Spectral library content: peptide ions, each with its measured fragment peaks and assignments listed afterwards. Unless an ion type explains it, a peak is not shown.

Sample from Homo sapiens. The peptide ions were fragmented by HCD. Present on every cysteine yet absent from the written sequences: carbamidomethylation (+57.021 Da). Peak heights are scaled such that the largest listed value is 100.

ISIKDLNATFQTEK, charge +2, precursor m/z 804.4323
120.081 30 imm F
129.102 100 y1-18
130.086 11 y1-17
147.112 17 y1
173.127 11 a2
201.122 35 b2
242.186 15 int IK
296.196 12 b3-18
377.199 36 y3
557.325 15 b5
647.831 75 y11^2
652.323 11 y5
704.375 26 y12^2
747.883 33 y13^2
753.371 34 y6
795.422 36 prec-18^2
824.406 41 y7
938.459 47 y8
1051.533 44 y9
1166.563 85 y10
1294.672 17 y11
Probability: 99%

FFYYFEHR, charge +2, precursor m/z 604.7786
110.072 3 imm H
120.081 100 imm F
136.075 37 imm Y
175.118 22 y1
267.149 67 a2
295.144 19 b2
312.176 27 y2
441.218 5 y3
588.286 32 y4
751.349 38 y5
914.409 42 y6
Probability: 99%

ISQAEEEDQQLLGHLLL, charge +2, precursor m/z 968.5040
195.088 55 int GH
200.103 19 int QA
216.098 72 int SQ
245.076 18 int ED
287.134 53 int SQA
308.171 93 int LGH
311.172 64 b3-18
312.117 14 int AEE-18
329.182 55 b3
330.131 19 int AEE
382.206 14 b4-18
400.218 44 b4
421.257 100 int LLGH
495.326 51 y4
511.251 16 b5-18
552.350 96 y5
665.433 76 y6
778.513 20 y7
787.348 14 b7
795.903 16 y14-17^2
902.368 17 b8
1017.613 17 y9-17
1149.643 63 y10
1278.701 45 y11
1407.741 74 y12
1536.793 88 y13
1607.823 70 y14
Probability: 99%

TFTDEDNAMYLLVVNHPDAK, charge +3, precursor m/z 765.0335
110.072 3 imm H
120.081 22 imm F
129.102 4 y1-18
130.087 1 y1-17
136.076 16 imm Y
147.112 2 y1
199.181 1 int LL-28
201.123 7 y2-17
217.082 7 int TD
218.150 13 y2
221.128 100 a2
227.173 2 int LL
235.120 2 int HP
249.123 25 b2
277.154 4 int YL
360.102 3 int DED
430.230 22 y4
432.154 2 int DNAM
567.289 4 y5
681.335 14 y6
780.395 29 y7
850.426 2 y15^2
879.469 32 y8
992.555 24 y9
1022.984 7 y18^2
1023.493 14 y18^2 iso1
1105.636 11 y10
1268.698 21 y11
1399.749 10 y12
Probability: 99%